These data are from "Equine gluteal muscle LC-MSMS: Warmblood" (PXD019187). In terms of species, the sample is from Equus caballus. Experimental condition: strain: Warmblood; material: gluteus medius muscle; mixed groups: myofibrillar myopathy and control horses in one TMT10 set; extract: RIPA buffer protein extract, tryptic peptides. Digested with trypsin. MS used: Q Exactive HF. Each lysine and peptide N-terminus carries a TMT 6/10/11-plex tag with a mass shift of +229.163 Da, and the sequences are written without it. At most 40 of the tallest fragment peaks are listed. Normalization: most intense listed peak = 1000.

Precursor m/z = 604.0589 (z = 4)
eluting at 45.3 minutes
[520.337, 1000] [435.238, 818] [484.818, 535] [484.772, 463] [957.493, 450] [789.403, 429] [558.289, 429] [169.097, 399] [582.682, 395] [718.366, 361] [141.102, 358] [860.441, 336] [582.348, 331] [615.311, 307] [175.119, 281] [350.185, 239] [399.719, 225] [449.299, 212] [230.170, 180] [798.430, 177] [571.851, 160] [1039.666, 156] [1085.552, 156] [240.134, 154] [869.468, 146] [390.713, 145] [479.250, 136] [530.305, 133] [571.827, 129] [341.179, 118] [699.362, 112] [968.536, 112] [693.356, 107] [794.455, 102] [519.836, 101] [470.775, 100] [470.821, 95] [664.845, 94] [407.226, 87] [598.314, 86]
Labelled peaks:
internal AP-28: 141.10
internal AP: 169.10
y1: 175.12
tag ion: 230.17
internal APA: 240.13
b5-18^2: 341.18
b5^2: 350.19
b6-18^2: 390.71
b6^2: 399.72
b7^2: 435.24
y10^2: 479.25
b8^2: 484.77
y5: 530.31
b9^2: 558.29
b4: 598.31
b10^2: 615.31
b11^2: 664.85
b12^2: 693.36
b5: 699.36
y7: 718.37
y8: 789.40
b6: 798.43
y9: 860.44
b7: 869.47
y10: 957.49
b8: 968.54
y12: 1085.55
Plausible peptides:
1. SGSHTVAVM[Oxidation]NVGAPAAGMNAAVR: 0.99
Modifications: oxidation on M9; Elemental formula: C97[13C]4H170N31[15N]O32S2; Calculated monoisotopic mass: 2412.2205 Da; Precursor error: -5.8 ppm; Intensity explained: 67%; Bond coverage: 15 of 22; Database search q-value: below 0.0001; Observed mass: 2412.206 Da; Order not shown by the fragments: S1-H4, G17-M18, N19-V22